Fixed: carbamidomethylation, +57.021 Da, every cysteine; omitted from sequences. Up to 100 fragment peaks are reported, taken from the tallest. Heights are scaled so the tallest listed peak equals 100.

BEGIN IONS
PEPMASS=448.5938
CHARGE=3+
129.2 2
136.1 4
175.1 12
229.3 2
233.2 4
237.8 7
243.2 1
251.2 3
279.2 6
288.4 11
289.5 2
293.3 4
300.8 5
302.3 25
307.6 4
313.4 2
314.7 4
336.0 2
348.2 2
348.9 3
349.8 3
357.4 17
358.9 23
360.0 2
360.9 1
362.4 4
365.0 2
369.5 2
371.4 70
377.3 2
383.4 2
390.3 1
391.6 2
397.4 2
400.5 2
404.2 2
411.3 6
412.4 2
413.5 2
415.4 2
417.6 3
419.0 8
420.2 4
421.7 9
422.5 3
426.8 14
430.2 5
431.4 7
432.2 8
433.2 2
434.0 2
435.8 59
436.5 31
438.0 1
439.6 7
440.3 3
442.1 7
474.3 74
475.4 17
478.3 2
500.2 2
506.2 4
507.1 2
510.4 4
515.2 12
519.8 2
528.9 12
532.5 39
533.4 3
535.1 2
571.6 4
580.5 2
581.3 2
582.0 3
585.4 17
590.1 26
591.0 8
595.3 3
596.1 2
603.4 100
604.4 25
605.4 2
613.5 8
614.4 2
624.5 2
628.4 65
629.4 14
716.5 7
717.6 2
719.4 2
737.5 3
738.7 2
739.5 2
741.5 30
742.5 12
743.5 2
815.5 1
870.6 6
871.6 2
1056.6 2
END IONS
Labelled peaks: y5 603.4; y4 474.3; b7++ 371.4; b6 628.4; b8++ 435.8; b7 741.5; y5++ 302.3; y5 M+1 604.4; y6++ 358.9; y5-H2O 585.4; y4 M+1 475.4; b6 M+1 629.4; b8-H2O++ 426.8; b5 515.2; b7 M+1 742.5; y6 716.5; b8 870.6; b6++ 314.7; y6 M+1 717.6; b8 M+1 871.6; y7++ 415.4
First choice: (+42.01)-MGNVALIETLLK, moderate, 70%; else none of these, very weak, 30%

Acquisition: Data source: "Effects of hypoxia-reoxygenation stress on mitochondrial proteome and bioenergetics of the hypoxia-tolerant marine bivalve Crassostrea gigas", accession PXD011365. The material is from Magallana gigas. Sample conditions: material: gill mitochondria; extract: phosphoprotein-enriched mitochondrial proteins. Digest: trypsin. Expect fragment mass errors of up to 0.5 m/z.